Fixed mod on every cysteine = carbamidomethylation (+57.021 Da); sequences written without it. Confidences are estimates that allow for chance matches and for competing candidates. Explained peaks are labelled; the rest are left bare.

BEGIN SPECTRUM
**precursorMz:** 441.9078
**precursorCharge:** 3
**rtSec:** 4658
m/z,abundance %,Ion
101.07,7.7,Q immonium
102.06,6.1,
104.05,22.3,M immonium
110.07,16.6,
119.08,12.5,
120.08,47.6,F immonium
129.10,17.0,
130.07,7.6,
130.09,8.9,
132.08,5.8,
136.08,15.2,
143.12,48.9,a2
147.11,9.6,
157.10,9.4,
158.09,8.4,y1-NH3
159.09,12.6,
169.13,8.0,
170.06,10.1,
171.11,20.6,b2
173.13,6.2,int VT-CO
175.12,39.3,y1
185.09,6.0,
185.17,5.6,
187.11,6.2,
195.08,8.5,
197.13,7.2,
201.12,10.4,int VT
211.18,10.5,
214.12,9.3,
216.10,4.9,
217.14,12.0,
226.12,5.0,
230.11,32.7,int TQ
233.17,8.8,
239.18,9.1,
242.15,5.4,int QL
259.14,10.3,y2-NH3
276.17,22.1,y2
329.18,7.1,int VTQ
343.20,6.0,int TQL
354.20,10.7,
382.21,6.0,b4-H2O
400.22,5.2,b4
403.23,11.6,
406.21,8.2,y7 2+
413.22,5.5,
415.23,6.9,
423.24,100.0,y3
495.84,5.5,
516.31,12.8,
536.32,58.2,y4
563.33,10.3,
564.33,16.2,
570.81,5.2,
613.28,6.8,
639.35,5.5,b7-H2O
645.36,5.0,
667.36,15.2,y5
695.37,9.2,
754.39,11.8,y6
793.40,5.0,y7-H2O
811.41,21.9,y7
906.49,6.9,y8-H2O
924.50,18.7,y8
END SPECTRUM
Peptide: AVTQLGSMLFTR
Conf.: 99%
Mods: none | Theoretical neutral mass: 1322.7017 Da | Protein match: O-phosphoseryl-tRNA(Sec) selenium transferase (SEPSECS, Q9HD40) | Location: 387-398 | Organism: Homo sapiens | Precursor neutral mass: 1322.702 Da | Stretches of unproven order: A1-V2, T3-Q4

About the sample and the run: Species: Homo sapiens. Recorded for this sample: material: bladder tissue; method: LC-MS/MS, Q Exactive HF. The protease here was trypsin. Acquired with HCD fragmentation.